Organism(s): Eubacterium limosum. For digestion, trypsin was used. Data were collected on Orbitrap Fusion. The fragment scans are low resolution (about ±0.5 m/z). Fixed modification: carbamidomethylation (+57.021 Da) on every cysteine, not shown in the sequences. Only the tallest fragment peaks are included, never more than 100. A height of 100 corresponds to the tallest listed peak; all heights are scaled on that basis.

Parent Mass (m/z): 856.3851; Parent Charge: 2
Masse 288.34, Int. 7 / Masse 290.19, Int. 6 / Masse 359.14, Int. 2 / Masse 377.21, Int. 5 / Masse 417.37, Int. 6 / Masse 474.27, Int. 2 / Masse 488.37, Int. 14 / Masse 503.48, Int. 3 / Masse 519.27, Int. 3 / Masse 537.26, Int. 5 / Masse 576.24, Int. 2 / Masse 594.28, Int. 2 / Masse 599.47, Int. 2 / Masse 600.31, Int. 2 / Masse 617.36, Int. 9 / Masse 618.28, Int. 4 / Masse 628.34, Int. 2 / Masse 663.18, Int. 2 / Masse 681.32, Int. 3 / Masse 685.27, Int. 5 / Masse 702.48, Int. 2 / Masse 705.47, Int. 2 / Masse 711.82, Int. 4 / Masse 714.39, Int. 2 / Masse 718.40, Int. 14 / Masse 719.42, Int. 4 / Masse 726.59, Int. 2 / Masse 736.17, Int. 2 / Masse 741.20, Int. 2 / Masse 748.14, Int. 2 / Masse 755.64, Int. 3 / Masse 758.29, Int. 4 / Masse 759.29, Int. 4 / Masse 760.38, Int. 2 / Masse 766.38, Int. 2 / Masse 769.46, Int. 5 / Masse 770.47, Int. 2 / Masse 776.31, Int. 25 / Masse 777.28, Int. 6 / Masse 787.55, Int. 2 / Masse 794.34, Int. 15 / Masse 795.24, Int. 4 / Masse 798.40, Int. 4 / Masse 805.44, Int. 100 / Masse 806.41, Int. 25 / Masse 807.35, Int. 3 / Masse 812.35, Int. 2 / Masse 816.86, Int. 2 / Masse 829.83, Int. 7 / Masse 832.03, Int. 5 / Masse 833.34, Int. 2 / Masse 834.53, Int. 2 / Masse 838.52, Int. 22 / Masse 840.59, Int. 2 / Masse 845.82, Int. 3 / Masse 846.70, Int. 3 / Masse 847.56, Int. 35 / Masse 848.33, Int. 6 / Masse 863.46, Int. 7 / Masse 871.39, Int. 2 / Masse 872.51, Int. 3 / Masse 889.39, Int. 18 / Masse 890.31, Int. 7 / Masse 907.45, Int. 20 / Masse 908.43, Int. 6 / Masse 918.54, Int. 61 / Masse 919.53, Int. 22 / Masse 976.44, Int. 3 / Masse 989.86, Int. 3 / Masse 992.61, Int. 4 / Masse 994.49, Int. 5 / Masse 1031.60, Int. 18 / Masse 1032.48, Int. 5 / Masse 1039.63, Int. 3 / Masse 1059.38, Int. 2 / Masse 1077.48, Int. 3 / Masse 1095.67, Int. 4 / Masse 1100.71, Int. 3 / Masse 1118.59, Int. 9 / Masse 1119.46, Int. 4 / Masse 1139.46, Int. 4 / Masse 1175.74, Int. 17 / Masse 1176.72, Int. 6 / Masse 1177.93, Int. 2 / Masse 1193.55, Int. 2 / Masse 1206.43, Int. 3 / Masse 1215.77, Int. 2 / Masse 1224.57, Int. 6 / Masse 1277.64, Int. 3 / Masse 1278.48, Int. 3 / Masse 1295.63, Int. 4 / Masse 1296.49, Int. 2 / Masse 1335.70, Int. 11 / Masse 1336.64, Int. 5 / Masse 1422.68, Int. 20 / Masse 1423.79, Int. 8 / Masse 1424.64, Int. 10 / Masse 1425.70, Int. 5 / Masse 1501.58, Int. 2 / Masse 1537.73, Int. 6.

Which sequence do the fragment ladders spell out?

For the precursor at m/z 856.3851 in charge state 2+, the neutral mass is 1710.756 Da.

Start at 19.018 (water plus a proton) and follow the y series from the C-terminus:
y2 288.34: +269.32 = a gap that fits L/I + R (order open)
y3 417.37: +129.03 = E
y4 488.37: +71.00 = A
y5 617.36: +128.99 = E
y6 718.40: +101.04 = T
y7 805.44: +87.04 = S
y8 918.54: +113.10 = L/I
y9 1031.60: +113.06 = L/I
y10 1118.59: +86.99 = S
y11 1175.74: +57.15 = G
y12 1335.70: +159.96 = C(+57.02)
y13 1422.68: +86.98 = S
Interval from the last y ion to the full peptide (MH+): 289.08 = a gap that fits C(+57.02) + E (order open)

Beginning at a proton (1.007), read the b ions from the N-terminus:
b2 290.19: +289.18 = a gap that fits C(+57.02) + E (order open)
b3 377.21: +87.02 = S
b4 537.26: +160.05 = C(+57.02)
b5 594.28: +57.02 = G
b6 681.32: +87.04 = S
b7 794.34: +113.02 = L/I
b8 907.45: +113.11 = L/I
b9 994.49: +87.04 = S
b11 1224.57: +230.08 = a gap that fits D + D, or E + T, or M + V (order open)
b12 1295.63: +71.06 = A
b13 1424.64: +129.01 = E
b14 1537.73: +113.09 = L/I
Delta (MH+ - H2O - last b): 156.02 = R

Result: <289.18>SCGSLLSTEAELR, incomplete where a mass is shown. Read L as L or I.

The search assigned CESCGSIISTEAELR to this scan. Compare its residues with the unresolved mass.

289.18 Da is C(cam)E, whose residues add up to 289.073.
The peptide's calculated mass is 1710.755 Da.

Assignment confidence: high, 99%
Identified fragments: 288.34 = y2, 290.19 = b2, 359.14 = b3-H2O, 377.21 = b3, 417.37 = y3, 488.37 = y4, 519.27 = b4-H2O, 537.26 = b4, 576.24 = b5-H2O, 594.28 = b5, 600.31 = y5-NH3, 617.36 = y5, 618.28 = y5 M+1, 663.18 = b6-H2O, 681.32 = b6, 718.40 = y6, 719.42 = y6 M+1, 776.31 = b7-H2O, 777.28 = b7-H2O M+1, 794.34 = b7, 795.24 = b7 M+1, 805.44 = y7, 806.41 = y7 M+1, 847.56 = precursor-H2O++, 889.39 = b8-H2O, 890.31 = b8-H2O M+1, 907.45 = b8, 908.43 = b8 M+1, 918.54 = y8, 919.53 = y8 M+1, 976.44 = b9-H2O, 994.49 = b9, 1031.60 = y9, 1032.48 = y9 M+1, 1077.48 = b10-H2O, 1100.71 = y10-H2O, 1118.59 = y10, 1119.46 = y10 M+1, 1175.74 = y11, 1176.72 = y11 M+1, 1206.43 = b11-H2O, 1224.57 = b11, 1277.64 = b12-H2O, 1295.63 = b12, 1296.49 = b12 M+1, 1335.70 = y12, 1336.64 = y12 M+1, 1422.68 = y13, 1423.79 = y13 M+1, 1424.64 = b13, 1425.70 = b13 M+1, 1537.73 = b14